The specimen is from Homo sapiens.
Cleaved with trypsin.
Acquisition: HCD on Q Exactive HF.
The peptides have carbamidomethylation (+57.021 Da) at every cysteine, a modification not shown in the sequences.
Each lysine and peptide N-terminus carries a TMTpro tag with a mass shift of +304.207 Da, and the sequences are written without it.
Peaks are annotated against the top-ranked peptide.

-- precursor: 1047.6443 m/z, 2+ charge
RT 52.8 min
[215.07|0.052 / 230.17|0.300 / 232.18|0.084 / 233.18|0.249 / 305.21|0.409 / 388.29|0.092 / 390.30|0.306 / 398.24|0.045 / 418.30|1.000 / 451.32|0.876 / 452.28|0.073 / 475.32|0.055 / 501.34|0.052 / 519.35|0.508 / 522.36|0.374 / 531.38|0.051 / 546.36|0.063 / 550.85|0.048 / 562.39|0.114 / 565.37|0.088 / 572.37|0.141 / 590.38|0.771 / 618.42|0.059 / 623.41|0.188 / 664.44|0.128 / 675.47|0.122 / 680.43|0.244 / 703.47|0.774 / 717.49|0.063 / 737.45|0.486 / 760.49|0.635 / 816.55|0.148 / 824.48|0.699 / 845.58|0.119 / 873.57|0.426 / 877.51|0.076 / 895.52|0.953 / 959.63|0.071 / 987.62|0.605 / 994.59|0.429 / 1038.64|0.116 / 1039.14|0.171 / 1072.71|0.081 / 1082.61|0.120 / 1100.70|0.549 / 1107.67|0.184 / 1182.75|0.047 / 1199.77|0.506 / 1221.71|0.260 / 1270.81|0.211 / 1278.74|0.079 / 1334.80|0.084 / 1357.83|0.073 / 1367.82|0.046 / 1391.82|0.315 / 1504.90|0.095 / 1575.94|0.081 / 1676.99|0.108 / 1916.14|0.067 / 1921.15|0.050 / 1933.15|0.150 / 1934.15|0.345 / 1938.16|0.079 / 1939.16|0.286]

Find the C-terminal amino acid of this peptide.
K, lysine.

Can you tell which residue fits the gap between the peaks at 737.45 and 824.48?
They sit 87.03 apart, and that matches serine (S) (residue mass 87.03).

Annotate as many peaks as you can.
tag ion 305.21 | a1 390.30 | int LGLN 398.24 | b1 418.30 | y1 451.32 | b2-H2O 501.34 | b2 519.35 | y2 522.36 | a3 562.39 | b3-H2O 572.37 | b3 590.38 | y3 623.41 | a4 675.47 | y4 680.43 | b4 703.47 | y5 737.45 | b5 760.49 | y6 824.48 | a6 845.58 | b6 873.57 | y7-H2O 877.51 | y7 895.52 | a7 959.63 | b7 987.62 | y8 994.59 | p-H2O++ 1038.64 | p-NH3++ 1039.14 | a8 1072.71 | b8 1100.70 | y9 1107.67 | b9-NH3 1182.75 | b9 1199.77 | y10 1221.71 | b10 1270.81 | y11 1334.80 | b11 1357.83 | y12 1391.82 | y13 1504.90 | y14 1575.94 | y15 1676.99

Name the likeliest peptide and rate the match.
LTALGLNLVASGGTAK (high)

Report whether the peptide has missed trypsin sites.
None present.

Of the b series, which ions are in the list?
b1, b2, b3, b4, b5, b6, b7, b8, b9, b10 and b11.

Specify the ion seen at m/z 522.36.
Peak m/z 522.36 -> y2: the last 2 residues (AK), charge 1+.